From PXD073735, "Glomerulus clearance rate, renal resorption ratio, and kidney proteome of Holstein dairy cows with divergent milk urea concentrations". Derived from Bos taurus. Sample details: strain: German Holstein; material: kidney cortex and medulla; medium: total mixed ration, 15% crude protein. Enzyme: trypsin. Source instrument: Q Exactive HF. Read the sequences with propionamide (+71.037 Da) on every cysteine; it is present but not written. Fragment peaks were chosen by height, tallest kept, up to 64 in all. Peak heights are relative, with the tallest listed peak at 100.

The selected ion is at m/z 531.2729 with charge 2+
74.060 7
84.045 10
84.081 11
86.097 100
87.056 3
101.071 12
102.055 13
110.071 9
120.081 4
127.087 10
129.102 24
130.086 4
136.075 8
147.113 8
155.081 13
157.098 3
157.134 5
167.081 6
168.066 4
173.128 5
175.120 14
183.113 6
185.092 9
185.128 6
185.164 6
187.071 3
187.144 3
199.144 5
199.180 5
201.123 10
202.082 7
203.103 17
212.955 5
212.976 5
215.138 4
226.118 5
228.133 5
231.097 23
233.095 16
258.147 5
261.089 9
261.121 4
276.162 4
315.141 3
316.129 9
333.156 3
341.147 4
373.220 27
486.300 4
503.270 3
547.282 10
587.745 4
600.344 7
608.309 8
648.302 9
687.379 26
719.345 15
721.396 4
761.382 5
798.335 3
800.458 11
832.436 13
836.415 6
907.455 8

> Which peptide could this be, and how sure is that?
GPADINGYVR
Probability: 99%
Not ruled out: nothing close

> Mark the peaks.
Imm-L/I at 86.097; Imm-N at 87.056; a2 at 127.087; Imm-Y at 136.075; b2 at 155.081; y1 at 175.120; b3 at 226.118; b4 at 341.147; y5 at 608.309; y6 at 721.396; y7 at 836.415; y8 at 907.455

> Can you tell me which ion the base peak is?
Ion: Imm-L/I. m/z: 86.097. Corresponds to the immonium ion of leucine or isoleucine.

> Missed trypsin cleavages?
The peptide contains none.